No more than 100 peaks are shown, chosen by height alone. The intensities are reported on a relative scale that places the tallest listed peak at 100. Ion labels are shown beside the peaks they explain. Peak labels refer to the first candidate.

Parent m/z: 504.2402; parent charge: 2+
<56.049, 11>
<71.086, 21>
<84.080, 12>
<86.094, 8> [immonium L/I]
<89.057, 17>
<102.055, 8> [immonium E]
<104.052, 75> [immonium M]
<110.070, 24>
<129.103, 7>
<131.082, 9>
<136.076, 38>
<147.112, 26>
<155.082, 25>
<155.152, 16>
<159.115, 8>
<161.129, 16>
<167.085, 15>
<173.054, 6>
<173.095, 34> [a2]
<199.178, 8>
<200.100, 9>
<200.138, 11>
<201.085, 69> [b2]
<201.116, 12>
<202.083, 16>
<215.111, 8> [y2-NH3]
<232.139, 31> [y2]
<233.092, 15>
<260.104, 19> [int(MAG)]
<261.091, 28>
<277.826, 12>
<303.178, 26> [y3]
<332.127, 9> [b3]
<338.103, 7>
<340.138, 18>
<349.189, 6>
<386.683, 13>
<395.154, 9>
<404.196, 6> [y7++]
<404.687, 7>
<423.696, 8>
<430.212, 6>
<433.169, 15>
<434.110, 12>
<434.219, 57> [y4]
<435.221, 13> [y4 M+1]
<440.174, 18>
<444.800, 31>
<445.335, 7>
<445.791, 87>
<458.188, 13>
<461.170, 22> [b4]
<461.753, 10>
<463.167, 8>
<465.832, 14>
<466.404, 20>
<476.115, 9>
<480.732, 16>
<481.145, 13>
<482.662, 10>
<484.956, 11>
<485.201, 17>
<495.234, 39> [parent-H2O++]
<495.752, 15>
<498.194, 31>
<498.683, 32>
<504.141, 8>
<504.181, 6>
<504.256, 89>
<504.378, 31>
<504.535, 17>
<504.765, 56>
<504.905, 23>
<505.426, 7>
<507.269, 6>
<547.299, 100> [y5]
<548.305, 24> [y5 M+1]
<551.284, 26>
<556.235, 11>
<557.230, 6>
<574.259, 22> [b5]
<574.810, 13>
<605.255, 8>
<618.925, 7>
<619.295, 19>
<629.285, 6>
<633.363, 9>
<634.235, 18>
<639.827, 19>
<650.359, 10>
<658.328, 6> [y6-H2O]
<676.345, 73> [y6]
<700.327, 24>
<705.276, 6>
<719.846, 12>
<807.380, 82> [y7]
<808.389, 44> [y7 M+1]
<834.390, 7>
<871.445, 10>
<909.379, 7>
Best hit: AEMELMAGR
Match confidence: 0.90
Lower-ranked matches: -
PTMs: none | Formula: C40H70N12O14S2 | Calculated mass: 1006.4576 Da | Explained intensity: 38% | Protein match: Aspartate aminotransferase (L484_014455, W9QJN2) | Observed mass: 1006.466 Da | Residues whose order the peaks leave open: A1-E2, G8-R9

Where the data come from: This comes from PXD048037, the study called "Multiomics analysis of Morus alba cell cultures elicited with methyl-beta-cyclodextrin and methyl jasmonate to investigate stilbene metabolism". Organism of origin: Morus alba. Experimental condition: material: suspension culture cells; extract: total protein, phenol extraction, tryptic digest; time: 48 h. The peptides come from proteins digested with trypsin. These are CID spectra acquired on 6550 iFunnel Q-TOF LC/MS.